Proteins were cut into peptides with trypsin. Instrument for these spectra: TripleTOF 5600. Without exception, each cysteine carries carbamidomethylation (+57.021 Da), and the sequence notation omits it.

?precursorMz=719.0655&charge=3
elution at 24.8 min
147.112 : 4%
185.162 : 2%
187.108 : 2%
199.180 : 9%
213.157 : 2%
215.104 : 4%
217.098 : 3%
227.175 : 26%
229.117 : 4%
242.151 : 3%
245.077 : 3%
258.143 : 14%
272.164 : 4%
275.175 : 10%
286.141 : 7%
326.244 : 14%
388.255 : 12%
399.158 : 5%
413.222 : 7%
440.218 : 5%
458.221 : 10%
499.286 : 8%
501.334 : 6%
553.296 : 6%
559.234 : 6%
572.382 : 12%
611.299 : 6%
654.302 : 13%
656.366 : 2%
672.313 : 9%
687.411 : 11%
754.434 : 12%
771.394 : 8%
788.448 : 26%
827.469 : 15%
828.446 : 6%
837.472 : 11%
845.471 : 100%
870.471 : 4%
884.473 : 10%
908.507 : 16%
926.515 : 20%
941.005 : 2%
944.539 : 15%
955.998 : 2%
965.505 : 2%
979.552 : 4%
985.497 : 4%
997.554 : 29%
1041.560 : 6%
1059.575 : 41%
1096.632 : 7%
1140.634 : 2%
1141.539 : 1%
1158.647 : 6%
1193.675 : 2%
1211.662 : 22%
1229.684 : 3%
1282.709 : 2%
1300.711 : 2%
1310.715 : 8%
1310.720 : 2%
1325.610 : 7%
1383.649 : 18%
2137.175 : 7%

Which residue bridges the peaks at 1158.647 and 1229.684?
A residue mass of 71.037, that of alanine (A), matches the observed gap of 71.037.

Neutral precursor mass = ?
2154.175 Da, from (m/z − 1.00728) × 3.

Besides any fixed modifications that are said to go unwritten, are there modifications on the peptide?
No modification to report.

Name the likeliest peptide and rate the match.
ILVLDEATAAVDVGTDALIQK (almost certain, 99%)

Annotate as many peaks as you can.
147.112,y1
187.108,int(VD-CO)
199.180,a2
215.104,int(VD)
227.175,b2
229.117,int(LD)
242.151,int(IQ)
245.077,int(DE)
258.143,y2-NH3
275.175,y2
286.141,int(AVD)
326.244,b3
388.255,y3
501.334,y4
572.382,y5
687.411,y6
754.434,b7
788.448,y7
827.469,y8-H2O
828.446,y8-NH3
837.472,b8-H2O
845.471,y8
908.507,b9-H2O
926.515,b9
944.539,y9
955.998,y19-H2O 2+
979.552,b10-H2O
997.554,b10
1041.560,y10-H2O
1059.575,y10
1096.632,b11
1140.634,y11-H2O
1158.647,y11
1211.662,b12
1229.684,y12
1282.709,y13-H2O
1300.711,y13
1310.720,b13

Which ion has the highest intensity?
The ion y8 gives the peak at m/z 845.471; it corresponds to the last 8 residues (GTDALIQK), charge 1+.

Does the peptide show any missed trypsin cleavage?
It has none.

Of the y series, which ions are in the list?
y1, y2, y3, y4, y5, y6, y7, y8, y9, y10, y11, y12 and y13.

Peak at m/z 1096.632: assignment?
m/z 1096.632 is labelled b11, which refers to the first 11 residues (ILVLDEATAAV), charge 1+.